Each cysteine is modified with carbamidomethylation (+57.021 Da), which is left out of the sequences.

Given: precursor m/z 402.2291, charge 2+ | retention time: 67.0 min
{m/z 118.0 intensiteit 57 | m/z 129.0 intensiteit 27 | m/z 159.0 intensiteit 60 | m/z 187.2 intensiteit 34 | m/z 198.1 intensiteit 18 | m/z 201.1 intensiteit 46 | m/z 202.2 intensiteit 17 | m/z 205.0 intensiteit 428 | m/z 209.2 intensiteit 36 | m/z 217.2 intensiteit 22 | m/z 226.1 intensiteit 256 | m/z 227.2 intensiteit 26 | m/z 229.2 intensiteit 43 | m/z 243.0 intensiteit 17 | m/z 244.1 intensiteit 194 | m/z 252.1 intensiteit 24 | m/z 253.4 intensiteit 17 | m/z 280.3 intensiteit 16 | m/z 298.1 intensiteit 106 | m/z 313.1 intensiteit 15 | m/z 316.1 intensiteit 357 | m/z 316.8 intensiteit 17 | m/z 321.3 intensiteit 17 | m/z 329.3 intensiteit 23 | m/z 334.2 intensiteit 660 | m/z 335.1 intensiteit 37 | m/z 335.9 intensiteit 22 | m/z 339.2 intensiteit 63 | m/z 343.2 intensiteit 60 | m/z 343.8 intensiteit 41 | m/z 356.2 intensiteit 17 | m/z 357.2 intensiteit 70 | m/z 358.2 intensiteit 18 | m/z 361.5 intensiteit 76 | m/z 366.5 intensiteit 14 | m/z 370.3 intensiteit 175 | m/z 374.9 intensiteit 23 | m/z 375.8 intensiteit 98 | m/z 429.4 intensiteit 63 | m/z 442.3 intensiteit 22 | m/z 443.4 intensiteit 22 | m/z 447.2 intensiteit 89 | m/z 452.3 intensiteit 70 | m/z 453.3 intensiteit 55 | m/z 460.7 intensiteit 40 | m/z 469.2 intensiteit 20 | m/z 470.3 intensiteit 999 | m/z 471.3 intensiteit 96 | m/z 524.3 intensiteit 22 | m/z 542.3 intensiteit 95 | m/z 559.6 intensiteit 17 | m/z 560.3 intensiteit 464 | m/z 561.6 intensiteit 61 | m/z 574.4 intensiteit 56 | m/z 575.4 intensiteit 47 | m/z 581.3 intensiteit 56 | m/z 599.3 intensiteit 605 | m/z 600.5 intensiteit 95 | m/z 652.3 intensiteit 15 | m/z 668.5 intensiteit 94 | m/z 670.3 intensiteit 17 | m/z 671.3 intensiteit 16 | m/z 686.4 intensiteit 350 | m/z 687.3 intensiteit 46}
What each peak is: y2 +SV (205.0) | y3 +E (334.2) | y4 +L (447.2) | y5 +L (560.3) | b2 +DK (244.1) | b3 +L (357.2) | b4 +L (470.3) | b5 +E (599.3) | b6 +S (686.4) | y2-H2O (187.2) | y3-H2O (316.1) | y5-H2O (542.3) | b2-H2O (226.1) | b3-H2O (339.2) | b4-H2O (452.3) | b5-H2O (581.3) | b6-H2O (668.5) | a3 (329.3) | a4 (442.3) | b3+i (358.2) | b4+i (471.3) | b5+i (600.5) | b6+i (687.3)
Best hit: DKLLESV - 99%
Modified residues: none; Chemical formula: C35H62N8O13; Precursor mass error: +0.0 ppm; Explained intensity: 76%; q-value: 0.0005; Neutral mass: 802.444 Da

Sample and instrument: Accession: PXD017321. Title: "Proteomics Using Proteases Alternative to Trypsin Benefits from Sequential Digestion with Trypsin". Taxon: Schizosaccharomyces pombe OY26. The sample: strain: oy26; material: whole cell lysate; extract: in-gel digest with AspN. Digestion of the proteins employed Asp-N. Fragmentation was carried out by CID, with LTQ Orbitrap Elite as the instrument. MS2 resolution: low (0.5 m/z tolerance).